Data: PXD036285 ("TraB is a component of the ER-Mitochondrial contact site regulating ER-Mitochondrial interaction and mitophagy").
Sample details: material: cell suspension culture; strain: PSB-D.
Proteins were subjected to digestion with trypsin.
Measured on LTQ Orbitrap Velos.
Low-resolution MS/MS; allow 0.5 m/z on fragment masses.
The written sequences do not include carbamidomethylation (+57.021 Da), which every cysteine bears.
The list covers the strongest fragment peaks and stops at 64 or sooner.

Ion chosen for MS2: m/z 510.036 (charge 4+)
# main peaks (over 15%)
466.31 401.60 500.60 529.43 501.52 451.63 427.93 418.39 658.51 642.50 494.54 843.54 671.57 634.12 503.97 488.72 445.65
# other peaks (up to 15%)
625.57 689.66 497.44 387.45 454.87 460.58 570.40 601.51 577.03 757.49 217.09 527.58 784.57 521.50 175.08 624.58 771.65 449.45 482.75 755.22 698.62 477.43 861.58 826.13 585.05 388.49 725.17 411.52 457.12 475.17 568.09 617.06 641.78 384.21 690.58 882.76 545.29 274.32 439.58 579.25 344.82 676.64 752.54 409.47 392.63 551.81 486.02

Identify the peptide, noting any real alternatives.
QRVEEDRKPQIEAAIVR
Est. probability: 0.99
Also possible: -

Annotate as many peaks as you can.
466.31 -> y12^3 | 529.43 -> y5 | 427.93 -> y11^3 | 658.51 -> y6 | 642.50 -> b5 | 634.12 -> b10^2 | 503.97 -> b12^3 | 689.66 -> y12-18^2 | 387.45 -> y3 | 757.49 -> b6 | 771.65 -> y7 | 698.62 -> y12^2 | 826.13 -> b14^2 | 384.21 -> b3 | 274.32 -> y2

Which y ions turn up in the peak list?
y2, y3, y5, y6, y7, y11 and y12.

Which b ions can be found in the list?
b3, b5, b6, b10, b12 and b14.

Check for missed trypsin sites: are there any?
2 missed: after R2 and R7.

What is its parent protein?
Cullin-3A (CUL3A, Q9ZVH4), residues 657 to 673 (not unique: other genes encoding it, 3).